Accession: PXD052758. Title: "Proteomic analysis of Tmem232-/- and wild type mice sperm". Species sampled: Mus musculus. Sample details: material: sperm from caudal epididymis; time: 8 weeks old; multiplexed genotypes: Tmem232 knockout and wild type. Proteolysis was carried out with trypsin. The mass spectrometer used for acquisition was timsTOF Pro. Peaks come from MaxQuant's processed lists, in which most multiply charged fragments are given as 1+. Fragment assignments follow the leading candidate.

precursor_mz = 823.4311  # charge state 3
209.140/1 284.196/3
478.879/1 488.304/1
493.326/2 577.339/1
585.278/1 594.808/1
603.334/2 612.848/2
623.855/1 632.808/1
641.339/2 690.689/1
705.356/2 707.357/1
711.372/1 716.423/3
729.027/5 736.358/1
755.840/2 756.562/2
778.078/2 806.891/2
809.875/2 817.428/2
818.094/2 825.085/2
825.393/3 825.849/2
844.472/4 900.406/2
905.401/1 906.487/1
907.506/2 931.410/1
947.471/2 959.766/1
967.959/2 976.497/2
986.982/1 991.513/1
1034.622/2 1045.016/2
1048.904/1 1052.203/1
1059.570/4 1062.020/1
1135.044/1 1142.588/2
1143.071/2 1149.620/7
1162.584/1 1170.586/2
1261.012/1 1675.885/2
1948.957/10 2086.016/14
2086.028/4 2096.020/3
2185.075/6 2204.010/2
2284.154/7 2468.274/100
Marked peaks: 488.304 y4, 603.334 y5, 716.423 y6, 844.472 y7, 1059.570 y9, 594.808 y10^2, 1675.885 y14, 1948.957 y17, 2086.016 y18, 2185.075 y19, 729.027 y19^3, 2284.154 y20, 1142.588 y20^2, 284.196 b3, 577.339 b6, 906.487 b9, 1149.620 b11, 705.356 b13^2, 2096.020 b19, 1170.586 y10-H2O, 817.428 parent-H2O^3, 2468.274 parent
Likeliest peptide: AIVVHGSELKDMESQQLDDILK
Chance of being right: 99%
Competing matches: none close
PTMs: none | Chemical formula: C106H178N28O37S | Precursor error: +3.5 ppm | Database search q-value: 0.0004 | Protein match: Sodium/potassium-transporting ATPase subunit alpha-4 (Atp1a4, Q9WV27) | Order not shown by the fragments: A1-I2, S7-E8, K10-D11, S14-Q15, I20-K22